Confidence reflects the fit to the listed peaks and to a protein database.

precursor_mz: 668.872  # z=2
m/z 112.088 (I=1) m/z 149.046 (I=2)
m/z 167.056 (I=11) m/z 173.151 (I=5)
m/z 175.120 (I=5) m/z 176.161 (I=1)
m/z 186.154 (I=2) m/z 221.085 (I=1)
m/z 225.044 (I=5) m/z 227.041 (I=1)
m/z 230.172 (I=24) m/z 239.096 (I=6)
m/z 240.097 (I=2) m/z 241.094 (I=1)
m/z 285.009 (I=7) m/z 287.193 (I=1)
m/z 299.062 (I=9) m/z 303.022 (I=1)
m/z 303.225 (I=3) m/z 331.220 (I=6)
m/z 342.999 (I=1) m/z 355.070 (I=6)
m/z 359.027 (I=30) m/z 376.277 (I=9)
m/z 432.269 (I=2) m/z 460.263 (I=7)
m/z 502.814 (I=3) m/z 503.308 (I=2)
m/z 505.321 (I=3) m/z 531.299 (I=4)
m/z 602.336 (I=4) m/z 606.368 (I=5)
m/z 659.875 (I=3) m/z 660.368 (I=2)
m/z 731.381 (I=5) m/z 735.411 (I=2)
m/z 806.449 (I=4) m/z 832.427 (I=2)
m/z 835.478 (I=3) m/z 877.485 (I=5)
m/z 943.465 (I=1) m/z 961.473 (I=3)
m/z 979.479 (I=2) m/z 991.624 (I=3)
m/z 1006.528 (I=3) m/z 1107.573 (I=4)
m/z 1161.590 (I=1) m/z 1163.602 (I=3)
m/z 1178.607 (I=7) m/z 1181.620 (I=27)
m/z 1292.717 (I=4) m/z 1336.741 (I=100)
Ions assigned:
ion	m/z
y1	376.277
y2	505.321
y3	606.368
y4	735.411
y5	806.449
y6	877.485
y7	1006.528
b1	331.220
b2	460.263
b3	531.299
b4	602.336
b5	731.381
b6	832.427
b7	961.473
b7-H2O	943.465
a1	303.225
a2	432.269
a3	503.308
prec-H2O^2	659.875
prec	1336.741
intact tag	230.172
Ranking:
1. [TMT6plex]-TEAAQ[Deamidated]TEK[TMT6plex] [near certain]
Elemental formula: C51[13C]8H99N11[15N]2O21
Theoretical neutral mass: 1335.7288 Da
Backbone bonds with an ion: 7 of 7
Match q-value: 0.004
From protein: Small ribosomal subunit protein uS17 (rpsQ, Q0K628)
Protein positions: 2-9
Observed mass: 1335.729 Da
Stretches of unproven order: none

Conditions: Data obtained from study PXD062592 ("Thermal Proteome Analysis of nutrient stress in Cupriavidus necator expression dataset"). Source species: Cupriavidus necator H16. The sample: strain: H16; material: cells. The peptides result from digestion with trypsin. Tandem mass spectra were obtained on Q Exactive. The software merged each recognised isotope cluster into one peak at charge 1.